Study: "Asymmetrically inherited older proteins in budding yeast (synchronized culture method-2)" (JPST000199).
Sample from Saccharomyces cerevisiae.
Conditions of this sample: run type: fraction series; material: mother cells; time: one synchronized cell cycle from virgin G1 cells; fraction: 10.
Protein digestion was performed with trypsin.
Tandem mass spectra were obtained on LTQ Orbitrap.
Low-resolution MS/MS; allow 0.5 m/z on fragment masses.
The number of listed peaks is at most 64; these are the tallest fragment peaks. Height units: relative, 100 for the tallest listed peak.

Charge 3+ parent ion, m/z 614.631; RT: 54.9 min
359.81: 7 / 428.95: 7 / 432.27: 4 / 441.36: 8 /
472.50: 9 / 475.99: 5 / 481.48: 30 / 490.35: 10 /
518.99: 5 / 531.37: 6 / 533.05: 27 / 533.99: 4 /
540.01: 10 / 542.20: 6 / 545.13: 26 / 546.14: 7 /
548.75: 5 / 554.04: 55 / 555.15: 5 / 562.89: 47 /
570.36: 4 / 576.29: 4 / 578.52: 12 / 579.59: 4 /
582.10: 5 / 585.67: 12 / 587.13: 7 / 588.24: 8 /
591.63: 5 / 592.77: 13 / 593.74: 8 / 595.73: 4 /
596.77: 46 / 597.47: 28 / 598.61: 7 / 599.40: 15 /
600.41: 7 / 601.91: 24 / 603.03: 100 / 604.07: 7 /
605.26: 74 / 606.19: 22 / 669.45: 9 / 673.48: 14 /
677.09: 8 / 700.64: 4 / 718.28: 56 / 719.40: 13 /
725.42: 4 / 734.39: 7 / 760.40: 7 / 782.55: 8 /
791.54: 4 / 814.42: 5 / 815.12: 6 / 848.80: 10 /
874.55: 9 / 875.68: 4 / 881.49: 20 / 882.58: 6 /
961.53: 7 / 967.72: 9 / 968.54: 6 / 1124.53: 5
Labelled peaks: y4 490.35 | y5 605.26 | y6 718.28 | y6^2 359.81 | y7 881.49 | y7^2 441.36 | y10^2 585.67 | b3 432.27 | b5 673.48 | b6 760.40 | b7 874.55 | b8 961.53 | b8^2 481.48 | b9 1124.53 | b9^2 562.89 | b11^2 677.09 | b12^2 734.39 | b13^2 791.54 | b14^2 848.80 | y5-NH3 588.24 | y9-H2O^2 533.05 | b8-H2O^2 472.50 | b9-H2O^2 554.04 | b13-H2O^2 782.55 | y5 iso1 606.19 | y6 iso1 719.40 | b7 iso1 875.68 | y7 iso1 882.58
Candidate peptides: {"RQFIQSNSYIDDNNK": 0.99}
PTMs: none
Elemental formula: C78H120N24O28
Theoretical neutral mass: 1840.8704 Da
Explained intensity: 53%
Taxon: Saccharomyces cerevisiae
Precursor neutral mass: 1840.871 Da
Stretches of unproven order: R1-F3, I4-Q5